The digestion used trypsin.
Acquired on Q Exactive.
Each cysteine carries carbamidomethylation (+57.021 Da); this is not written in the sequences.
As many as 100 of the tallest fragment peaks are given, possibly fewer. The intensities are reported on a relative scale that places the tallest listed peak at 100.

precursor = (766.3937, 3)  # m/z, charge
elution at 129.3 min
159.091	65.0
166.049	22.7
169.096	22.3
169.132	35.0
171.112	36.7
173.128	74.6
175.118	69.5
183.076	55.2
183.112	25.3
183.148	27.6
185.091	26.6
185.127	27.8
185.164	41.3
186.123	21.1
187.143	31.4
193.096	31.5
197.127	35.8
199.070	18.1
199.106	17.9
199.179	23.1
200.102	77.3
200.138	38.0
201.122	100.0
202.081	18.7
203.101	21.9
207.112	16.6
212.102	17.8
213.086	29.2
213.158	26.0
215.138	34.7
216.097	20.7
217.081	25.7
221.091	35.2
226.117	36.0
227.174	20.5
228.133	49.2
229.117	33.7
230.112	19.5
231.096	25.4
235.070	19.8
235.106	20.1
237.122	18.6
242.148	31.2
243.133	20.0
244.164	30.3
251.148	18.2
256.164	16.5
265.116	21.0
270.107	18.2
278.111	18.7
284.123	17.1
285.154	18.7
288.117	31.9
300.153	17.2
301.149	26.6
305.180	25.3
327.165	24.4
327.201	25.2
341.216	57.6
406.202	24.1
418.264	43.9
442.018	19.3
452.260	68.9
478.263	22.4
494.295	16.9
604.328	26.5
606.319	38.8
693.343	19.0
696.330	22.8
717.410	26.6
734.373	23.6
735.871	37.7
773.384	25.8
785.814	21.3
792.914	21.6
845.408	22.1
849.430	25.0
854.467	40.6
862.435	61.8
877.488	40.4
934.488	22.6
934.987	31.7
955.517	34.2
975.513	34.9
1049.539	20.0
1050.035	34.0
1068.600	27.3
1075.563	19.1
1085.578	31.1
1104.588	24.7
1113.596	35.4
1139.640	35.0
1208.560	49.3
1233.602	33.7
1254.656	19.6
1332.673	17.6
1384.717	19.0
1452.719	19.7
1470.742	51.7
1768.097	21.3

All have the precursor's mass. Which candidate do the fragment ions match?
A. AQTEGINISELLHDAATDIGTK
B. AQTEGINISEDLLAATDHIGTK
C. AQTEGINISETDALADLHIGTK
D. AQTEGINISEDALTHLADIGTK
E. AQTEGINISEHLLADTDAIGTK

Answer: D

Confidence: very strong, 99%
Ion assignments: 201.122 -> y4-NH3^2, 200.102 -> b2, 341.216 -> internal-INI, 183.076 -> b2-NH3, 1470.742 -> y14, 418.264 -> y4, 854.467 -> y8, 735.871 -> y14^2, 1139.640 -> y11, 955.517 -> y9, 1050.035 -> y20^2 M+1, 288.117 -> internal-TEG, 934.987 -> y18^2 M+1, 1068.600 -> y10, 717.410 -> y7, 301.149 -> b3, 604.328 -> y6, 305.180 -> y3, 849.430 -> y16^2, 696.330 -> b7-H2O, 934.488 -> y18^2, 478.263 -> y9^2, 1049.539 -> y20^2, 1452.719 -> y14-H2O, 1254.656 -> y12, 285.154 -> internal-GIN, 270.107 -> internal-TEG-H2O, 300.153 -> internal-EGI, 284.123 -> b3-NH3